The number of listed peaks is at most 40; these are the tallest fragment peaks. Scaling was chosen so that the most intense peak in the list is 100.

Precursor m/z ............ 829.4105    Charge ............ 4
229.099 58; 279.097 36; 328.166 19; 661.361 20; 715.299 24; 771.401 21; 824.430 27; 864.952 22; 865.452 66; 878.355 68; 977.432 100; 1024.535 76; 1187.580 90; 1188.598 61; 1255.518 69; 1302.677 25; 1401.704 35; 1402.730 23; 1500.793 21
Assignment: IADHDYYVYDFALPMVTLYSLYSGKVDR
Posterior probability: 90%
Mods: none; Chemical formula: C155H224N34O45S; Monoisotopic mass: 3313.6006 Da; Precursor mass error: +3.7 ppm; Intensity explained: 77%; Protein match: Sucrose phosphorylase (gtfA, A0AAX1K4H9); Protein positions: 245-272; Species: Streptococcus mutans
Marked peaks: 229.099 is internal-PM; 279.097 is internal-DY; 328.166 is internal-PMV; 661.361 is y6+; 715.299 is b6+; 824.430 is y7+; 864.952 is y15++; 878.355 is b7+; 977.432 is b8+; 1024.535 is y9+; 1187.580 is y10+; 1255.518 is b10+; 1401.704 is y12+; 1500.793 is y13+

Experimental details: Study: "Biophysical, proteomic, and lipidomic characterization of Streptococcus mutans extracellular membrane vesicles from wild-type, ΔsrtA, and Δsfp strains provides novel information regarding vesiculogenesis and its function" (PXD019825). The specimen is from Streptococcus mutans serotype C. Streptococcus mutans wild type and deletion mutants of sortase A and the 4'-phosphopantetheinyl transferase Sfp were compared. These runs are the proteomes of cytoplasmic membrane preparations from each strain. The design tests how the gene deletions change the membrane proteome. Recorded for this sample: material: cytoplasmic membrane; medium: Terleckyj defined medium; genotype: srtA deletion. Digestion of the proteins employed trypsin. Spectrometer: Q Exactive HF.